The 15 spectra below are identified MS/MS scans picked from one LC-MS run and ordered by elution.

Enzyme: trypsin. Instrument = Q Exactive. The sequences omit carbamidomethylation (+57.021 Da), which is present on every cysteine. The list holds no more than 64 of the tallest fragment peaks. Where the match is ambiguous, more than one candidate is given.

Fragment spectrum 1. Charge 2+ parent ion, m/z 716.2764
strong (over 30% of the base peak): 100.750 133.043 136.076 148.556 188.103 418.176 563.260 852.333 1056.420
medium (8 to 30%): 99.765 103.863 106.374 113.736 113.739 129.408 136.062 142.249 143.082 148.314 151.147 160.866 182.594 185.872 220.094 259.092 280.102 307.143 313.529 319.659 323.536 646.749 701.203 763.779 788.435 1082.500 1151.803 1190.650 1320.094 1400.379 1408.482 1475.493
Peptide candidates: {"NTCGFCEGAQCK": "90%"}
Matched intensity: 35% | Cleavages seen: 4 of 11 | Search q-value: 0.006
Fragment annotation: 133.043 [imm C(cam)]; 188.103 [a2]; 307.143 [y2]; 418.176 [y3-NH3]; 563.260 [y5]; 852.333 [y7]; 1056.420 [y9]

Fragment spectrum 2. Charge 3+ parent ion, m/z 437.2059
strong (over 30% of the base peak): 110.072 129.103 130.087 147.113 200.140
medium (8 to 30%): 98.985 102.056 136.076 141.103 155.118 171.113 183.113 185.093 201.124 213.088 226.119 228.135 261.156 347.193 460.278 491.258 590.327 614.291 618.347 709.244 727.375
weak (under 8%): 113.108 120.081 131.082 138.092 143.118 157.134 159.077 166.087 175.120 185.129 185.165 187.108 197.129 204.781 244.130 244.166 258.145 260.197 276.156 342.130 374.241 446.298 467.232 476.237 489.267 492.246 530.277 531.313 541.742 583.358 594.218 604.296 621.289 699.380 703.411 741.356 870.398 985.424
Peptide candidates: {"NLPDEHDDLNK": "99%"}
Matched intensity: 54% | Cleavages seen: 9 of 10 | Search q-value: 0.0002
Fragment annotation: 102.056 [imm E]; 110.072 [imm H]; 129.103 [y1-H2O]; 130.087 [y1-NH3]; 131.082 [y2(2+)]; 147.113 [y1]; 200.140 [a2]; 228.135 [b2]; 244.130 [y2-NH3]; 261.156 [y2]; 342.130 [int. PDE]; 374.241 [y3]; 489.267 [y4]; 541.742 [y9(2+)]; 594.218 [int. PDEHD]; 604.296 [y5]; 709.244 [int. PDEHDD]; 741.356 [y6]; 870.398 [y7]; 985.424 [y8]

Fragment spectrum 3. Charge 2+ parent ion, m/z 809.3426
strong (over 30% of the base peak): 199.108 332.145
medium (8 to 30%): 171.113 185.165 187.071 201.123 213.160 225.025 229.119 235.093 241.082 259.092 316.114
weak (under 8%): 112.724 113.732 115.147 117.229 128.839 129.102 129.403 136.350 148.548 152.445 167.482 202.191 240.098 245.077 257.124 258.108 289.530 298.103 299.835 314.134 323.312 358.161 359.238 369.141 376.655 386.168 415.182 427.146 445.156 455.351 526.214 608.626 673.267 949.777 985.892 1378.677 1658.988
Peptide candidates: {"VEEGEEVEEQQPTD": "90%"}
Matched intensity: 46% | Cleavages seen: 6 of 13 | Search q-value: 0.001
Fragment annotation: 201.123 [a2]; 229.119 [b2]; 235.093 [y2]; 298.103 [int. EEG-H2O]; 314.134 [y3-H2O]; 316.114 [int. EEG]; 332.145 [y3]; 358.161 [b3]; 386.168 [int. EQQ]; 415.182 [b4]; 445.156 [int. EEGE]; 526.214 [b5-H2O]; 673.267 [b6]

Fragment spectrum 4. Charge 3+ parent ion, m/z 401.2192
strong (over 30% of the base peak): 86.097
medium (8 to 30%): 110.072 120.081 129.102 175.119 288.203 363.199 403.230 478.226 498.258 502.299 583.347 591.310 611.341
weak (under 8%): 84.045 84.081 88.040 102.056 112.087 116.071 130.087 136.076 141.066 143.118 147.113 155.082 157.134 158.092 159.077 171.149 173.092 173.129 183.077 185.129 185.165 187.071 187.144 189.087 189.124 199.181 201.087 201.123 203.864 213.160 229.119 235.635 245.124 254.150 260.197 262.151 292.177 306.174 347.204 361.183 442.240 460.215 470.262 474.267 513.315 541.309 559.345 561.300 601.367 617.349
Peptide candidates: {"HRGFLIDTSR": "99%"}
Matched intensity: 59% | Cleavages seen: 6 of 9 | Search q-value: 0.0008
Fragment annotation: 86.097 [imm L/I]; 88.040 [imm D]; 110.072 [imm H]; 112.087 [imm R-NH3]; 120.081 [imm F]; 158.092 [y1-NH3]; 175.119 [y1]; 189.087 [int. TS]; 201.123 [int. ID-CO]; 229.119 [int. ID]; 245.124 [y2-NH3]; 262.151 [y2]; 306.174 [b5(2+)]; 363.199 [y3]; 460.215 [y4-H2O]; 470.262 [a4]; 478.226 [y4]; 498.258 [b4]; 583.347 [a5]; 591.310 [y5]; 611.341 [b5]

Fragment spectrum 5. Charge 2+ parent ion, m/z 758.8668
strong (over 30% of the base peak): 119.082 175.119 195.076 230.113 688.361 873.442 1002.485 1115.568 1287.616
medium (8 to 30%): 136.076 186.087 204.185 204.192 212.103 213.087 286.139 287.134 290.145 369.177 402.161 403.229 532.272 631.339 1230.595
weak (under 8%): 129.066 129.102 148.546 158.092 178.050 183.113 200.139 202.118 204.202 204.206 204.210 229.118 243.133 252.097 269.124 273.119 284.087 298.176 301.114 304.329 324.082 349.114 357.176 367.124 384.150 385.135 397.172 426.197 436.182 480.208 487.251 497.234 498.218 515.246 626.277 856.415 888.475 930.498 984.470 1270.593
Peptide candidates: {"TQGDLENAGVEIDR": "99%"}
Matched intensity: 72% | Cleavages seen: 11 of 13 | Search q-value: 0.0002
Fragment annotation: 129.066 [int. AG]; 158.092 [y1-NH3]; 175.119 [y1]; 186.087 [int. QG]; 202.118 [a2]; 212.103 [b2-H2O]; 213.087 [b2-NH3]; 229.118 [int. DL]; 230.113 [b2]; 243.133 [int. LE]; 269.124 [b3-H2O]; 273.119 [y2-NH3]; 286.139 [int. GDL]; 287.134 [b3]; 290.145 [y2]; 301.114 [int. QGD]; 357.176 [int. LEN]; 384.150 [b4-H2O]; 385.135 [b4-NH3]; 402.161 [b4]; 403.229 [y3]; 487.251 [a5]; 497.234 [b5-H2O]; 498.218 [b5-NH3]; 515.246 [b5]; 532.272 [y4]; 626.277 [b6-H2O]; 631.339 [y5]; 688.361 [y6]; 856.415 [y8-NH3]; 873.442 [y8]; 984.470 [y9-H2O]; 1002.485 [y9]; 1115.568 [y10]; 1230.595 [y11]; 1270.593 [y12-NH3]; 1287.616 [y12]

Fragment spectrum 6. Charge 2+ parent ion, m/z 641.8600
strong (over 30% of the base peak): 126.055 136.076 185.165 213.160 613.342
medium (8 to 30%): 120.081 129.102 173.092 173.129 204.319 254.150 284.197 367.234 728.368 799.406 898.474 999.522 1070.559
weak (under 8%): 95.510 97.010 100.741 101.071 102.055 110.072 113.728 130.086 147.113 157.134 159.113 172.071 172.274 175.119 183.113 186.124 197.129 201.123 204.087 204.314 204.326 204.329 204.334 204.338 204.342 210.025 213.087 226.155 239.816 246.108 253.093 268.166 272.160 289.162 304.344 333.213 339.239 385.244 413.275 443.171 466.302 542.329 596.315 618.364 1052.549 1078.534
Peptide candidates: {"VLATVADPNLGGR": "99%"}
Matched intensity: 60% | Cleavages seen: 8 of 12 | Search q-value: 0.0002
Fragment annotation: 173.092 [int. AT]; 173.129 [int. TV-CO]; 175.119 [y1]; 183.113 [int. TV-H2O]; 185.165 [a2]; 201.123 [int. TV]; 213.087 [int. DP]; 213.160 [b2]; 254.150 [int. ATV-H2O]; 272.160 [int. ATV]; 284.197 [b3]; 289.162 [y3]; 367.234 [b4-H2O]; 385.244 [b4]; 466.302 [b5-H2O]; 596.315 [y6-NH3]; 613.342 [y6]; 728.368 [y7]; 799.406 [y8]; 898.474 [y9]; 999.522 [y10]; 1052.549 [y11-H2O]; 1070.559 [y11]

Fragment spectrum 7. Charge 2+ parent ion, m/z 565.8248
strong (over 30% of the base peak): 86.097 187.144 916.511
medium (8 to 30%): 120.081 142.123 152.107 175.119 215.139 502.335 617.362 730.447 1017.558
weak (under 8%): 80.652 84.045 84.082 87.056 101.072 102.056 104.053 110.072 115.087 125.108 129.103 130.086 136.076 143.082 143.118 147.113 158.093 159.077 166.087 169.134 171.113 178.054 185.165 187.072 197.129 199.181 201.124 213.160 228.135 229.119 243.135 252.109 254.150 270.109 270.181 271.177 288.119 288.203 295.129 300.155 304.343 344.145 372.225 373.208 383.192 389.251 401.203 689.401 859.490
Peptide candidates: {"LTGEIDITIR": "99%"}
Matched intensity: 71% | Cleavages seen: 9 of 9 | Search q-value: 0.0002
Fragment annotation: 84.045 [imm E-H2O]; 86.097 [imm L/I]; 102.056 [imm E]; 158.093 [y1-NH3]; 159.077 [int. TG]; 175.119 [y1]; 187.072 [int. GE]; 187.144 [a2]; 197.129 [b2-H2O]; 201.124 [int. ID-CO]; 215.139 [b2]; 229.119 [int. ID]; 243.135 [int. EI]; 254.150 [b3-H2O]; 270.109 [int. TGE-H2O]; 271.177 [y2-NH3]; 288.119 [int. TGE]; 288.203 [y2]; 300.155 [int. GEI]; 372.225 [y3-NH3]; 373.208 [a4]; 383.192 [b4-H2O]; 389.251 [y3]; 401.203 [b4]; 502.335 [y4]; 617.362 [y5]; 730.447 [y6]; 859.490 [y7]; 916.511 [y8]; 1017.558 [y9]

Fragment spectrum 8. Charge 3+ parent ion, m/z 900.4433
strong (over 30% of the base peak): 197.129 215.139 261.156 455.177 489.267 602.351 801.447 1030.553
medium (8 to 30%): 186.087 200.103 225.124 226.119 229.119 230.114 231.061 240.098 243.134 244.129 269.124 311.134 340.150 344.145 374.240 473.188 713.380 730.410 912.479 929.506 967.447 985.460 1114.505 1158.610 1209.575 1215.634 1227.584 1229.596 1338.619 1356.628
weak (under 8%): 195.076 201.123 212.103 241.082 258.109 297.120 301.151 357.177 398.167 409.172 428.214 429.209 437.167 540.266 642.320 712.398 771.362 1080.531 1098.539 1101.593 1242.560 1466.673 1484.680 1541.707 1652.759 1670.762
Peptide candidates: {"ELDDLNERLEEQGGATQAQIDLNK": "99%"}
Matched intensity: 85% | Cleavages seen: 17 of 23 | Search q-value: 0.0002
Fragment annotation: 186.087 [int. QG]; 200.103 [int. QA]; 201.123 [int. LD-CO]; 212.103 [int. TQ-H2O]; 215.139 [a2]; 225.124 [b2-H2O]; 229.119 [int. LD]; 230.114 [int. TQ]; 231.061 [int. DD]; 240.098 [int. EQ-H2O]; 243.134 [b2]; 244.129 [y2-NH3]; 258.109 [int. EQ]; 261.156 [y2]; 301.151 [int. ATQ]; 340.150 [b3-H2O]; 344.145 [int. LDD]; 357.177 [int. LNE]; 374.240 [y3]; 428.214 [int. AQID]; 429.209 [int. TQAQ]; 455.177 [b4-H2O]; 473.188 [b4]; 489.267 [y4]; 602.351 [y5]; 712.398 [y6-H2O]; 713.380 [y6-NH3]; 730.410 [y6]; 771.362 [b13(2+)]; 801.447 [y7]; 912.479 [y8-NH3]; 929.506 [y8]; 967.447 [b8-H2O]; 985.460 [b8]; 1030.553 [y9]; 1080.531 [b9-H2O]; 1098.539 [b9]; 1101.593 [y10]; 1158.610 [y11]; 1209.575 [b10-H2O]; 1215.634 [y12]; 1227.584 [b10]; 1338.619 [b11-H2O]; 1356.628 [b11]; 1466.673 [b12-H2O]; 1484.680 [b12]; 1541.707 [b13]

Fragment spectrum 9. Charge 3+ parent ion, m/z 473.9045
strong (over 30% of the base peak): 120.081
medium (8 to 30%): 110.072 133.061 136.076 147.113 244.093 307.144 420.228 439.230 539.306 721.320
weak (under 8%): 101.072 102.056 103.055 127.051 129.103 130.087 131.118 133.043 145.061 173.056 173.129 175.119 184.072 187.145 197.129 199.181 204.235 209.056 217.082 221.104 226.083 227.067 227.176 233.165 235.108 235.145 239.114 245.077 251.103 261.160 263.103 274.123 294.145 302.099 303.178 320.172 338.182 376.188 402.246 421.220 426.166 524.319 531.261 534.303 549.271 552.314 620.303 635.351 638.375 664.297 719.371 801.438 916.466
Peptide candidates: {"DQLFDYVHVQR": "99%"}
Matched intensity: 50% | Cleavages seen: 8 of 10 | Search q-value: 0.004
Fragment annotation: 101.072 [imm Q]; 110.072 [imm H]; 120.081 [imm F]; 136.076 [imm Y]; 175.119 [y1]; 226.083 [b2-H2O]; 227.067 [b2-NH3]; 233.165 [int. LF-CO]; 235.108 [int. FD-CO]; 244.093 [b2]; 261.160 [int. LF]; 263.103 [int. FD]; 303.178 [y2]; 376.188 [int. LFD]; 402.246 [y3]; 426.166 [int. FDY]; 539.306 [y4]; 638.375 [y5]; 801.438 [y6]; 916.466 [y7]
Likely co-fragmented peptide: SLHTLFGDELCK, charge 3, m/z 473.90; its peaks: 147.113 [y1]; 307.144 [y2]; 338.182 [b3]; 420.228 [y3]; 439.230 [b4]; 549.271 [y4]; 552.314 [b5]; 664.297 [y5]; 721.320 [y6]

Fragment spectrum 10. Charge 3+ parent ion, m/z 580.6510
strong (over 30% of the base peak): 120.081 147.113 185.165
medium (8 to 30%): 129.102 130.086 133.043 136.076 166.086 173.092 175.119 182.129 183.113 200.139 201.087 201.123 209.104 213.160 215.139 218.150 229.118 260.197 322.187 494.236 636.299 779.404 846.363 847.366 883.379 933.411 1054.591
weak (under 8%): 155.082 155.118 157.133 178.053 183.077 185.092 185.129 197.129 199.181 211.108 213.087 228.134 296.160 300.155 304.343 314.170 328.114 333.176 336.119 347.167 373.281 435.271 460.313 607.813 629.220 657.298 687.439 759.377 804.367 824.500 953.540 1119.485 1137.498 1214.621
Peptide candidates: {"LVEALCTEHNISLLK": "99%"}
Matched intensity: 42% | Cleavages seen: 10 of 14 | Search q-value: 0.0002
Fragment annotation: 129.102 [y1-H2O]; 130.086 [y1-NH3]; 133.043 [imm C(cam)]; 147.113 [y1]; 185.165 [a2]; 213.160 [b2]; 260.197 [y2]; 296.160 [int. EAL-H2O]; 300.155 [int. VEA]; 314.170 [int. EAL]; 373.281 [y3]; 460.313 [y4]; 494.236 [int. EHNI]; 607.813 [y10(2+)]; 687.439 [y6]; 824.500 [y7]; 953.540 [y8]; 1054.591 [y9]; 1214.621 [y10]

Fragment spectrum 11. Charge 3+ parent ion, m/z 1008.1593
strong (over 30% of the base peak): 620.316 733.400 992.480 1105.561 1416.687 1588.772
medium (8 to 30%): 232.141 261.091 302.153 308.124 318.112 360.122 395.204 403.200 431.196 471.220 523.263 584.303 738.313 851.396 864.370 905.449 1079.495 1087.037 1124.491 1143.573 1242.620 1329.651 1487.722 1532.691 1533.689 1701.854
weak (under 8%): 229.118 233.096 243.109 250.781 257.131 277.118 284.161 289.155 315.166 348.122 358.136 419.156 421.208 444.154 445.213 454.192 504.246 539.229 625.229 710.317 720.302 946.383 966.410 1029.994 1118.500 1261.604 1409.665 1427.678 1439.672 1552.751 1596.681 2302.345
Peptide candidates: {"LGMESGYILDNQITASSHLSGDLPQYGR": "99%"}
Matched intensity: 74% | Cleavages seen: 19 of 27 | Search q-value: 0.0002
Fragment annotation: 229.118 [int. LD]; 232.141 [y2]; 233.096 [int. ME-CO]; 243.109 [int. NQ]; 261.091 [int. ME]; 302.153 [b3]; 308.124 [int. SGY]; 318.112 [int. GME]; 348.122 [int. MES]; 358.136 [int. DNQ]; 395.204 [y3]; 403.200 [a4]; 421.208 [int. SGYI]; 431.196 [b4]; 471.220 [int. LDNQ]; 523.263 [y4]; 620.316 [y5]; 710.317 [a7]; 720.302 [b7-H2O]; 733.400 [y6]; 738.313 [b7]; 851.396 [b8]; 905.449 [y8]; 992.480 [y9]; 1029.994 [y19(2+)]; 1105.561 [y10]; 1242.620 [y11]; 1329.651 [y12]; 1416.687 [y13]; 1487.722 [y14]; 1588.772 [y15]; 1701.854 [y16]

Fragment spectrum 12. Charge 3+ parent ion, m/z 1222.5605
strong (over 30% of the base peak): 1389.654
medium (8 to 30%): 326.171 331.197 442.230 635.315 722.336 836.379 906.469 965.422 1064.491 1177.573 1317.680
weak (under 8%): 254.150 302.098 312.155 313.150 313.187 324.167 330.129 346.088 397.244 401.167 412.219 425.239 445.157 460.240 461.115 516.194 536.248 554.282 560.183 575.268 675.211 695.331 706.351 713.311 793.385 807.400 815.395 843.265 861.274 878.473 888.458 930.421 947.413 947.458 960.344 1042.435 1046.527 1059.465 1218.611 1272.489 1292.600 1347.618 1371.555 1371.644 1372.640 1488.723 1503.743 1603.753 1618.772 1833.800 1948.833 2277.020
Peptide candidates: {"ISAPDVSHVPSGAVGEDVDDDDVPDLVENFDEPSK": "99%"}
Matched intensity: 84% | Cleavages seen: 20 of 34 | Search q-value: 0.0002
Fragment annotation: 254.150 [b3-H2O]; 302.098 [int. GED]; 312.155 [int. PDV]; 313.150 [int. PSGA]; 313.187 [y3-H2O]; 324.167 [int. VSH]; 326.171 [int. PDL]; 330.129 [int. DVD]; 331.197 [y3]; 346.088 [int. DDD]; 401.167 [int. VGED]; 412.219 [int. PSGAV]; 425.239 [int. VPDL]; 442.230 [y4-H2O]; 445.157 [int. DVDD]; 460.240 [y4]; 461.115 [int. DDDD]; 536.248 [int. PDVSH]; 554.282 [int. PDLVE]; 575.268 [y5]; 635.315 [int. PDVSHV]; 695.331 [y12(2+)]; 722.336 [y6]; 807.400 [b8]; 836.379 [y7]; 878.473 [a9]; 888.458 [b9-H2O]; 906.469 [b9]; 947.413 [y8-H2O]; 965.422 [y8]; 1064.491 [y9]; 1177.573 [y10]; 1218.611 [b13]; 1292.600 [y11]; 1317.680 [b14]; 1371.644 [y12-H2O]; 1372.640 [y12-H2O M+1]; 1389.654 [y12]; 1488.723 [y13]; 1503.743 [b16]; 1603.753 [y14]; 1618.772 [b17]; 1833.800 [y16]; 1948.833 [y17]; 2277.020 [b23]

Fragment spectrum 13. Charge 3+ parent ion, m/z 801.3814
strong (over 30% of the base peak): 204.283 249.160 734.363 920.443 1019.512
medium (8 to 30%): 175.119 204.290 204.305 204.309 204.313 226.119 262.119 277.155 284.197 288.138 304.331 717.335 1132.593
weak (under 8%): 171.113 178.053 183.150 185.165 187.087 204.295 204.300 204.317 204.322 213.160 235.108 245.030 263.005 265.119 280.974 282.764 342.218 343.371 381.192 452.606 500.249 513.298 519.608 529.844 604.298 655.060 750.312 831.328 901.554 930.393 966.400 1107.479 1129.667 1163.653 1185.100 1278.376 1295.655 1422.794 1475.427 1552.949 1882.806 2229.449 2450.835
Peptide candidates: {"YIGGDKPGM[Oxidation]GDYLVWPWFER": "90%"}
Matched intensity: 53% | Cleavages seen: 8 of 19 | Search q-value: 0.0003
Fragment annotation: 171.113 [int. IG]; 175.119 [y1]; 185.165 [int. LV-CO]; 213.160 [int. LV]; 226.119 [y3(2+)]; 249.160 [a2]; 277.155 [b2]; 717.335 [y5-NH3]; 734.363 [y5]; 920.443 [y6]; 1019.512 [y7]; 1107.479 [b11]; 1132.593 [y8]; 1295.655 [y9]

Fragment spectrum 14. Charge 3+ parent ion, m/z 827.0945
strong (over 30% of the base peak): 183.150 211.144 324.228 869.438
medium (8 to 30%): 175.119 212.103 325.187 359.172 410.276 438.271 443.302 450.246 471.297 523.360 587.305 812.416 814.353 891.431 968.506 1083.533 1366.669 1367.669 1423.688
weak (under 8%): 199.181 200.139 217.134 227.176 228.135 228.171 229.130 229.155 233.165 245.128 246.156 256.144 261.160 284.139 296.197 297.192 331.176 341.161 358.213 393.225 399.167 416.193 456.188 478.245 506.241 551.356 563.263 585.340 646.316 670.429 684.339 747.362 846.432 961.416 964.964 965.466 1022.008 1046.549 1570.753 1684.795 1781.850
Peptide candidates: {"GGIPLIFPNFGPWDVGPQHGFAR": "99%"}
Matched intensity: 57% | Cleavages seen: 18 of 22 | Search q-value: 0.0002
Fragment annotation: 175.119 [y1]; 200.139 [a3]; 228.135 [b3]; 229.130 [y2-NH3]; 246.156 [y2]; 297.192 [a4]; 324.228 [int. IPL]; 325.187 [b4]; 341.161 [int. GPW]; 358.213 [int. IFP]; 359.172 [int. FPN]; 393.225 [y3]; 399.167 [int. PWD]; 410.276 [a5]; 416.193 [int. PNFG]; 438.271 [b5]; 450.246 [y4]; 456.188 [int. GPWD]; 471.297 [int. PLIF]; 506.241 [int. FPNF]; 523.360 [a6]; 551.356 [b6]; 587.305 [y5]; 812.416 [y7]; 869.438 [y8]; 891.431 [y16(2+)]; 964.964 [y17(2+)]; 968.506 [y9]; 1083.533 [y10]; 1366.669 [y12]; 1367.669 [y12 M+1]; 1423.688 [y13]; 1570.753 [y14]; 1684.795 [y15]; 1781.850 [y16]

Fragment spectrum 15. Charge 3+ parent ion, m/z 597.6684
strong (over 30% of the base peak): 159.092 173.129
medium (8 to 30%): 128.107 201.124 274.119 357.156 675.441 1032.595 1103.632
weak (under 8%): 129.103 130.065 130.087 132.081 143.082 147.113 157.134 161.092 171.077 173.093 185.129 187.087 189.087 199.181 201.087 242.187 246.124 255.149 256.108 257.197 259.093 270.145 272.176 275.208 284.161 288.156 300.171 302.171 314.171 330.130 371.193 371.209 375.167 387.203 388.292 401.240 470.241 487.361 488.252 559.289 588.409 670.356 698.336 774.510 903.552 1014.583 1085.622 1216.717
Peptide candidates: {"SITSWLAEEVSTVIKK": "99%"}
Matched intensity: 92% | Cleavages seen: 13 of 15 | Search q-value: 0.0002
Fragment annotation: 129.103 [y1-H2O]; 130.087 [y1-NH3]; 147.113 [y1]; 157.134 [int. LA-CO]; 159.092 [imm W]; 161.092 [int. TS-CO]; 171.077 [int. TS-H2O]; 173.093 [int. AE-CO]; 173.129 [a2]; 185.129 [int. LA]; 189.087 [int. TS]; 201.087 [int. AE]; 201.124 [b2]; 242.187 [int. IK]; 246.124 [int. SW-CO]; 256.108 [int. SW-H2O]; 257.197 [y2-H2O]; 259.093 [int. EE]; 270.145 [int. VST-H2O]; 272.176 [int. WL-CO]; 274.119 [int. SW]; 275.208 [y2]; 284.161 [b3-H2O]; 288.156 [int. VST]; 300.171 [int. WL]; 302.171 [b3]; 314.171 [int. LAE]; 330.130 [int. AEE]; 357.156 [int. TSW-H2O]; 371.193 [b4-H2O]; 371.209 [int. WLA]; 375.167 [int. TSW]; 387.203 [int. SWL]; 388.292 [y3]; 401.240 [int. STVI]; 487.361 [y4]; 488.252 [int. ITSW]; 588.409 [y5]; 670.356 [b6-H2O]; 675.441 [y6]; 774.510 [y7]; 903.552 [y8]; 1014.583 [y9-H2O]; 1032.595 [y9]; 1085.622 [y10-H2O]; 1103.632 [y10]; 1216.717 [y11]